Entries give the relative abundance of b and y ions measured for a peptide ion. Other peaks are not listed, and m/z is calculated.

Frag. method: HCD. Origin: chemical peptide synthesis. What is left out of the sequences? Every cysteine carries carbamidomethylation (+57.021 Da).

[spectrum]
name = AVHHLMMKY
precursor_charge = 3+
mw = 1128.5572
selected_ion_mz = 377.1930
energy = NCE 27
Mass,Int.,annotation
171.113,17,b2
182.081,36,y1
223.119,4,b4²⁺
279.661,4,b5²⁺
308.172,22,b3
310.176,40,y2
343.174,2,y5²⁺
345.181,3,b6²⁺
411.704,24,y6²⁺
441.217,22,y3
445.231,28,b4
474.749,2,b8²⁺
480.233,100,y7²⁺
529.767,20,y8²⁺
558.315,15,b5
572.257,22,y4
685.341,18,y5
689.355,12,b6
820.396,4,b7
822.400,28,y6

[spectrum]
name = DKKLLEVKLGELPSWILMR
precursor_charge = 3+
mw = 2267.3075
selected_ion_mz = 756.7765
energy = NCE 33
Mass,Int.,annotation
175.119,25,y1
244.129,12,b2
306.159,2,y2
372.224,6,b3
419.243,7,y3
451.749,25,y7²⁺
477.803,4,b8²⁺
485.308,14,b4
508.292,2,y8²⁺
532.328,8,y4
534.345,7,b9²⁺
562.856,3,b10²⁺
598.392,7,b5
627.377,9,b11²⁺
683.919,12,b12²⁺
718.407,25,y5
721.913,9,y12²⁺
727.435,8,b6
771.447,6,y13²⁺
805.439,17,y6
826.503,16,b7
835.969,4,y14²⁺
892.511,8,y15²⁺
902.492,100,y7
949.053,14,y16²⁺
954.598,4,b8
1013.100,10,y17²⁺
1015.576,11,y8
1144.618,5,y9
1201.640,25,y10
1314.724,13,y11

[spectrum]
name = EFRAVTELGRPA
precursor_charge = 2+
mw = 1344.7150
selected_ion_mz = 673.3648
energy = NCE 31
Mass,Int.,annotation
187.108,24,y2
433.219,8,b3
513.314,17,y5
580.315,76,b10²⁺
608.844,100,y11²⁺
743.405,19,y7
833.415,22,b7
842.473,11,y8
913.510,20,y9
946.499,8,b8

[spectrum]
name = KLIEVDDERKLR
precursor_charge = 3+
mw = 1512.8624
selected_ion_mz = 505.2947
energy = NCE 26
Mass,Int.,annotation
175.119,2,y1
242.186,5,b2
286.703,2,y4²⁺
288.203,1,y2
351.224,83,y5²⁺
355.270,3,b3
408.738,12,y6²⁺
416.298,1,y3
466.251,1,y7²⁺
484.313,1,b4
515.786,9,y8²⁺
549.793,1,b9²⁺
572.399,1,y4
580.307,24,y9²⁺
583.381,1,b5
636.849,100,y10²⁺
670.383,1,b11²⁺
693.391,84,y11²⁺
698.408,5,b6
701.442,1,y5
813.435,21,b7
1098.579,1,b9